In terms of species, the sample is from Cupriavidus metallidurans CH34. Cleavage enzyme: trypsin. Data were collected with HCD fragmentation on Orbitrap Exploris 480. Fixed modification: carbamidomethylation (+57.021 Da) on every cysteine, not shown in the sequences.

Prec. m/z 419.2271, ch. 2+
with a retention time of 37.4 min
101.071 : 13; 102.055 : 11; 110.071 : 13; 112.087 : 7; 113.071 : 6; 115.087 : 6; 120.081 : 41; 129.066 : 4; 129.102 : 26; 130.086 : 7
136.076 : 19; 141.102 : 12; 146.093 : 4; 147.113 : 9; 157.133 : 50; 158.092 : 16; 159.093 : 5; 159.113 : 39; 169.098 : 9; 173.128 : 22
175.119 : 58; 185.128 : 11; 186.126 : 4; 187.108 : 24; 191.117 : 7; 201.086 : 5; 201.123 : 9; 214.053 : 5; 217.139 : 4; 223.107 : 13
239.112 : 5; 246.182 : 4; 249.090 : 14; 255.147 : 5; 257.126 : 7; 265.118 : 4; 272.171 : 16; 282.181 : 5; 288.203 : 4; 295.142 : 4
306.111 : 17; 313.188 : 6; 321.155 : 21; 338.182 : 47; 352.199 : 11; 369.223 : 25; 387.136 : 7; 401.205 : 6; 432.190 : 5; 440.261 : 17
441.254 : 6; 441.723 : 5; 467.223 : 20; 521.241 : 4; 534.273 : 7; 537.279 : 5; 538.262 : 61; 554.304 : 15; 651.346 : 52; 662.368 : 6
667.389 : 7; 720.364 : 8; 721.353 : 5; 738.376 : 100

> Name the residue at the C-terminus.
R = arginine.

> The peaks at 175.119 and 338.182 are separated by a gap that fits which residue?
Here the gap is 163.063, a match for tyrosine (Y) with its residue mass of 163.063.

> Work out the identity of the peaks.
y1 +R at 175.12; y2 +Y at 338.18; y3 +E at 467.22; y4 +A at 538.26; y5 +L at 651.35; y6 +S at 738.38; b2 +VS at 187.11; y1-17 at 158.09; y2-17 at 321.16; y6-18 at 720.36; y6-17 at 721.35; b2-18 at 169.10; b3-18 at 282.18; a2 at 159.11; int. LA-28 at 157.13; int. SL-28 at 173.13; int. LA at 185.13; int. AE at 201.09; int. SL at 201.12; int. SLAE at 401.21; imm(E) at 102.06; imm(R-17) at 112.09; imm(Y) at 136.08

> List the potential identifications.
  VSLAEYR (prob. 99%)

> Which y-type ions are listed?
y1, y2, y3, y4, y5 and y6.

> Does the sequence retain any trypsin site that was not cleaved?
No, none.

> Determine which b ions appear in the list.
b2.

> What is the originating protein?
Lipoprotein transmembrane (Rmet_0980, Q1LPR0), residues 74 to 80.